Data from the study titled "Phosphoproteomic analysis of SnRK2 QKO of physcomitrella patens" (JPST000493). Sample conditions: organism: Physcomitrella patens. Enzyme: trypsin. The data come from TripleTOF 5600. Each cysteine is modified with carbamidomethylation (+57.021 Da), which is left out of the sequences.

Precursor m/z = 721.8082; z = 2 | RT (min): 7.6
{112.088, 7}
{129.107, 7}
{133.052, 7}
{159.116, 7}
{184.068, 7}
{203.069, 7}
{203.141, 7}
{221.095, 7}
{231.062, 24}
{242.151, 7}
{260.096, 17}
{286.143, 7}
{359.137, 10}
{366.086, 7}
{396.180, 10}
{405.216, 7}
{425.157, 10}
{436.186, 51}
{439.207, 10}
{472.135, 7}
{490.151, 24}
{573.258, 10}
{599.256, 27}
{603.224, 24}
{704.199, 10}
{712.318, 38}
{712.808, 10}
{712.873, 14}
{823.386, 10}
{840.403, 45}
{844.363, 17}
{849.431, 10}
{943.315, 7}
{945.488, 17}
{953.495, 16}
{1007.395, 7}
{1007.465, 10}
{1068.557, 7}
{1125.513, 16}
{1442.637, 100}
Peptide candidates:
1. DDSGDIQLYCEK [0.99]
Theoretical neutral mass: 1441.6031 Da
Intensity explained: 41%
Bonds covered: 6 of 11
Stretches of unproven order: G4-D5, Q7-L8, C10-K12
Fragment annotation: 203.069 a2 | 231.062 b2 | 286.143 int(GDI) | 405.216 int(QLY) | 436.186 y3 | 472.135 b5-H2O | 490.151 b5 | 599.256 y4 | 603.224 b6 | 712.808 p-H2O++ | 840.403 y6 | 844.363 b8 | 1125.513 y9